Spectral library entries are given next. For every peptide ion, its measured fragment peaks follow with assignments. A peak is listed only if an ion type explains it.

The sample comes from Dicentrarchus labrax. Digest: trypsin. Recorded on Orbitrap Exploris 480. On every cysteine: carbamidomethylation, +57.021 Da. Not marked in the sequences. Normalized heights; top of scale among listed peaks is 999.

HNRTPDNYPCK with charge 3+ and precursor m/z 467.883
129.102 999 y1-18
130.086 383 y1-17
133.043 74 imm. C(cam)
136.076 150 imm. Y
147.113 564 y1
307.144 70 y2
361.172 100 b6^2
404.198 145 y3
418.196 173 b7^2
499.725 174 b8^2
632.789 78 y10^2
835.378 62 b7
Assignment confidence: 99%

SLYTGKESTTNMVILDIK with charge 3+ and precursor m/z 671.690
129.102 415 y1-18
130.086 80 y1-17
136.076 573 imm. Y
147.113 219 y1
173.128 999 a2
201.123 295 b2
260.197 238 y2
342.202 71 internal ILD
375.225 91 y3
488.308 128 y4
601.396 243 y5
700.462 170 y6
825.446 48 y15^2
897.962 44 y16-18^2
898.464 61 y16-17^2
906.974 91 y16^2
945.551 67 y8
949.459 43 b9-18
1182.558 48 b11
1234.674 58 y11
1363.720 55 y12
Assignment confidence: 99%

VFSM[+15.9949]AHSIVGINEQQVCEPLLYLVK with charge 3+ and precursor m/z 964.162
120.081 322 imm. F
129.102 358 y1-18
130.086 130 y1-17
136.076 853 imm. Y
143.118 117 internal GI-28
147.113 357 y1
171.113 103 internal GI
200.140 179 internal IN-28
219.149 154 a2
228.133 162 internal IN
244.093 260 internal NE
246.181 145 y2
249.160 353 internal LY-28
257.125 119 internal QQ
277.155 223 internal LY
290.081 132 internal CE
359.265 206 y3
500.214 151 internal NEQQ
522.330 271 y4
635.418 112 y5
701.346 127 b13^2
776.350 260 b7
829.405 152 b15^2
845.554 586 y7
871.415 171 b8-18
889.430 360 b8
924.497 104 b9-64
974.602 211 y8
988.496 598 b9
1045.515 399 b10
1134.624 999 y9
1158.601 534 b11
1233.693 552 y10
1272.645 193 b12
1344.721 124 y11-17
1361.749 232 y11
1401.686 207 b13
1529.739 120 b14
Assignment confidence: 99%